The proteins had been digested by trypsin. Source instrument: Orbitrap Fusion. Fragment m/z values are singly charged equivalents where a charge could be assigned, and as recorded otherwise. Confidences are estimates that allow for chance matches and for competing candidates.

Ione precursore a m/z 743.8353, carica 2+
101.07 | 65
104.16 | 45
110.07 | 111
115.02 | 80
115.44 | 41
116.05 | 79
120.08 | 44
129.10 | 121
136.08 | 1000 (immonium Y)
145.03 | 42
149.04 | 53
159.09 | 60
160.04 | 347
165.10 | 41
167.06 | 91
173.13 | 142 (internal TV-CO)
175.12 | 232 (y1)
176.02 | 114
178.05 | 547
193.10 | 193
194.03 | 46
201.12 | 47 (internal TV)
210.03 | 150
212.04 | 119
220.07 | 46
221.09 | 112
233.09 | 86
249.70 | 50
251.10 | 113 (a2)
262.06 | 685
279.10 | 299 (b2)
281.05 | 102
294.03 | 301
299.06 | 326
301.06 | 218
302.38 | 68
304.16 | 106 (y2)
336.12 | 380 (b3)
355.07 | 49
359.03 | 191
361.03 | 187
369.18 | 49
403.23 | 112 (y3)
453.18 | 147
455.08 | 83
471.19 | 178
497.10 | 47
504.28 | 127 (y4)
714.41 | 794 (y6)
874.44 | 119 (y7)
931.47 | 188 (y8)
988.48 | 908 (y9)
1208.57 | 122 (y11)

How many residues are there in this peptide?
Residues: 13.

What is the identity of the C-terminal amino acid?
Arginine, symbol R.

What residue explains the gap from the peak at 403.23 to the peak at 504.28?
Difference 101.05, in line with threonine (T) (residue mass 101.05).

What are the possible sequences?
YDGYGGC(+57.02)PLTVER 99%

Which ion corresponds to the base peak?
The ion immonium Y accounts for m/z 136.08: the immonium ion of tyrosine.

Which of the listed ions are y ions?
y1, y2, y3, y4, y6, y7, y8, y9 and y11.

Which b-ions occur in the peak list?
b2 and b3.

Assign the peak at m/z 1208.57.
m/z: 1208.57 | Ion: y11 | Description: the last 11 residues (GYGGCPLTVER), charge 1+